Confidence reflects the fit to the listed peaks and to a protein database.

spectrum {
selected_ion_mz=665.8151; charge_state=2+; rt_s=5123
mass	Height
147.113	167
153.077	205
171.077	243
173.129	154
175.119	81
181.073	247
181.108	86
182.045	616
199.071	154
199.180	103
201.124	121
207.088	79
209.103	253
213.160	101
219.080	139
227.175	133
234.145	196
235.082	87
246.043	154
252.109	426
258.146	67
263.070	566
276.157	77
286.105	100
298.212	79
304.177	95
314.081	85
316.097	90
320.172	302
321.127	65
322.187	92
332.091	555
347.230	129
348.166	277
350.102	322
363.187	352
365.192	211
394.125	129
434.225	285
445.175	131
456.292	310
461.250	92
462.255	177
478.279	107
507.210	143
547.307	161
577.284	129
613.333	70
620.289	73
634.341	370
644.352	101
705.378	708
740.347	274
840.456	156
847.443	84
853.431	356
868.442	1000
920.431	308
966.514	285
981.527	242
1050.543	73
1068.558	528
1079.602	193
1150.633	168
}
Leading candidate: DM(+15.99)SLYASLASEK
Confidence: very strong, 99%
Could also be: none close
Modifications: oxidation on M2
Formula: C56H91N13O22S
Mass error: +2.6 ppm
Bond coverage: 10 of 11
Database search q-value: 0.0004
Source protein: Microtubule-associated protein 1B (Map1b, P15205)
Residues: 1751-1762
Taxon: Rattus norvegicus
Order taken from the database: D1-M2
Ions assigned: 147.113 y1 | 173.129 SL-CO internal | 199.071 b2-CH4SO | 201.124 SL internal | 258.146 y2-H2O | 263.070 b2 | 276.157 y2 | 286.105 b3-CH4SO | 332.091 b3-H2O | 350.102 b3 | 363.187 y3 | 434.225 y4 | 445.175 b4-H2O | 547.307 y5 | 634.341 y6 | 705.378 y7 | 868.442 y8 | 981.527 y9 | 1050.543 y10-H2O | 1068.558 y10

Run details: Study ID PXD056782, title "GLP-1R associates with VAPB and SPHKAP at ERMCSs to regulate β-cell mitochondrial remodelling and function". The biological source of the sample is Rattus norvegicus. Sample details: material: beta cell line (insulinoma cells); extract: anti-FLAG co-immunoprecipitate, on-bead tryptic digest. Cleaved with trypsin. Measured on Q Exactive (HCD).